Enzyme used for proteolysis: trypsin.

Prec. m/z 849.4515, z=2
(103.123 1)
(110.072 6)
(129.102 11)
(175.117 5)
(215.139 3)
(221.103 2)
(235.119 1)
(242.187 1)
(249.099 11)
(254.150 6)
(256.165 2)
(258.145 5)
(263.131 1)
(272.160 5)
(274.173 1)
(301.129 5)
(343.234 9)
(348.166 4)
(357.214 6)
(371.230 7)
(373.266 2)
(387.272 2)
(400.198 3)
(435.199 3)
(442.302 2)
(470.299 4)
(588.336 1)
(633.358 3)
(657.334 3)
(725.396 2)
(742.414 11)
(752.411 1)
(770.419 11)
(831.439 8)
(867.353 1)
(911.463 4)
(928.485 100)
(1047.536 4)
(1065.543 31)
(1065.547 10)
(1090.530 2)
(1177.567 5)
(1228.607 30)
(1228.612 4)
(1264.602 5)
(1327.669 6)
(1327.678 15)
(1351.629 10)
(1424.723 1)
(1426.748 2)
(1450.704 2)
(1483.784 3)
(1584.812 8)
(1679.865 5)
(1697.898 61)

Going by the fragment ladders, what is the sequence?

The precursor's neutral mass is 1696.888 Da, given m/z 849.4515 and charge 2+.

With water plus a proton (19.018) as the starting point, the y ladder from the C-terminus reads:
y1 175.117: +156.099 = R
y3 387.272: +212.155 = tentatively L/I + V, order unknown
y? 831.439: +444.167 = a gap, left open
y? 928.485: +97.046 = P
y? 1065.543: +137.058 = H
y? 1228.607: +163.064 = Y
y? 1327.678: +99.071 = V
y? 1426.748: +99.070 = V
y? 1483.784: +57.036 = G
y? 1584.812: +101.028 = T
Remainder from the last y ion to MH+: 113.08 = L/I

With a proton (1.007) as the starting point, the b ladder from the N-terminus reads:
b2 215.139: +214.132 = tentatively L/I + T, order unknown
b3 272.160: +57.021 = G
b4 371.230: +99.070 = V
b5 470.299: +99.069 = V
b6 633.358: +163.059 = Y
b7 770.419: +137.061 = H
b? 1424.723: +654.304 = a gap, left open
Whole peptide (MH+, less water) minus the last b ion: 255.16 = tentatively R + V, order unknown

From b 1424.723, y 387.272 and the neutral mass: 113.09 = L/I
From b 1424.723, y 175.117 and the neutral mass: 99.06 = V

That gives LTGVVYHP{444.167}LVR; these steps do not settle the rest. I and L are not distinguished.

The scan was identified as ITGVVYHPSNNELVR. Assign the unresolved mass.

The gap of 444.167 is SNNE, calculated 444.160.
Its calculated mass is 1696.890 Da, and the precursor gives 1696.888.

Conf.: high, 99%
Annotated peaks:
  110.07 imm. H
  175.12 y1
  215.14 b2
  235.12 internal HP
  254.15 b3-18
  256.17 internal GVV
  258.15 internal TGV
  272.16 b3
  301.13 internal YH
  343.23 a4
  357.21 internal TGVV
  371.23 b4
  387.27 y3
  400.20 internal VYH
  442.30 a5
  470.30 b5
  633.36 b6
  752.41 b7-18
  770.42 b7
  831.44 y7
  911.46 y8-17
  928.49 y8
  1047.54 y9-18
  1065.54 y9
  1228.61 y10
  1327.68 y11
  1424.72 b13
  1426.75 y12
  1483.78 y13
  1584.81 y14
  1697.90 prec